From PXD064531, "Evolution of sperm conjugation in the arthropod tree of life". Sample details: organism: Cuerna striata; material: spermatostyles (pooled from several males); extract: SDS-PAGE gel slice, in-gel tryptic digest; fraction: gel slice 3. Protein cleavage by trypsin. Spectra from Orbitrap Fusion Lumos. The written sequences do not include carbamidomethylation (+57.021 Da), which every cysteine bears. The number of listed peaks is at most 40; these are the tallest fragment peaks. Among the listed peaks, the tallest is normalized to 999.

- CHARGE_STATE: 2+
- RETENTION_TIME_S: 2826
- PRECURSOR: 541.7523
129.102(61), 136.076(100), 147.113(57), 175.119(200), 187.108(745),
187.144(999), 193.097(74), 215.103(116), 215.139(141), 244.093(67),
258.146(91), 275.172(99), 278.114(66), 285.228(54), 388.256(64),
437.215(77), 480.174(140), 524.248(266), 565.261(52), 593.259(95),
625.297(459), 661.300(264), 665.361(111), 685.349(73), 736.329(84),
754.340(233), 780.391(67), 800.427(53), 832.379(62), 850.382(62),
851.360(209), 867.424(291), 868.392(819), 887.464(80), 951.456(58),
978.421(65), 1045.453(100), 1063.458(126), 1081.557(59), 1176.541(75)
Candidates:
#1 MSDM[Oxidation]NSILR (90%)
Elemental formula: C42H75N13O16S2; Intensity explained: 6%; Cleavages seen: 2 of 8; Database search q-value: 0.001; Protein: Malate dehydrogenase (g.23219, A0A1B6G9E7); Position in protein: 69-77
Assigned peaks: 175.12 [y1] | 800.43 [y7-CH4SO] | 887.46 [y8-CH4SO] | 951.46 [y8]